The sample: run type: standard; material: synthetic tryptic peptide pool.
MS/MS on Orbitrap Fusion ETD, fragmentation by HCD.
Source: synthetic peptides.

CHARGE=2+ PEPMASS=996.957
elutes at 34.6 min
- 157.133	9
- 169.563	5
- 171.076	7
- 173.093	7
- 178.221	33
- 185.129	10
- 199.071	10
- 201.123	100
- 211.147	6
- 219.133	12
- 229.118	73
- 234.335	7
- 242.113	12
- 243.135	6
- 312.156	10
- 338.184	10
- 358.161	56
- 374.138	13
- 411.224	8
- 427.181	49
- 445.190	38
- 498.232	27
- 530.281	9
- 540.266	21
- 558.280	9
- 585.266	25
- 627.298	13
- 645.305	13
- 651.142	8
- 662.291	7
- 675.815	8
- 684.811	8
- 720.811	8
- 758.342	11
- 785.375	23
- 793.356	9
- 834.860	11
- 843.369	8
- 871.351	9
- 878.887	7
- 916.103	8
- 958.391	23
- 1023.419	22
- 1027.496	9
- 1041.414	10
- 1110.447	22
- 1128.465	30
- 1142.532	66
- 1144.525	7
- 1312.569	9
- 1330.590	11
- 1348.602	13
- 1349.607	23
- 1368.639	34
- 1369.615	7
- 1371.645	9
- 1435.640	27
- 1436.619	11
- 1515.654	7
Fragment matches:
- 219.133: y2+ +LS
- 1348.602: y12+
- 1435.640: y13+ +S
- 229.118: b2+ +DL
- 358.161: b3+ +E
- 445.190: b4+ +S
- 558.280: b5+ +L
- 645.305: b6+ +S
- 1027.496: b9+ +PRE
- 1142.532: b10+ +D
- 1368.639: b12+ +PE
- 684.811: b12++
- 1515.654: b13+ +M[Oxidation]
- 758.342: b13++
- 1330.590: y12-H2O+
- 1371.645: y13-CH4SO+
- 427.181: b4-H2O+
- 540.266: b5-H2O+
- 627.298: b6-H2O+
- 675.815: b12-H2O++
- 843.369: b15-H2O++
- 878.887: b16-H2O++
- 201.123: a2+
- 530.281: a5+
- 157.133: int. AL-CO
- 173.093: int. TA
- 185.129: int. AL
- 243.135: int. LE
- 374.138: int. PEM[Oxidation]
- 498.232: int. PRED
Best match: DLESLSPREDPEM[Oxidation]STALS
Chance of being right: 99%
Runners-up: none found
Modified residues: oxidation on M13; Molecular formula: C81H133N21O35S; Intensity explained: 64%; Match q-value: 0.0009; Precursor neutral mass: 1991.899 Da; Stretches of unproven order: D1-L2, P7-E9, P11-E12, S14-A16, L17-S18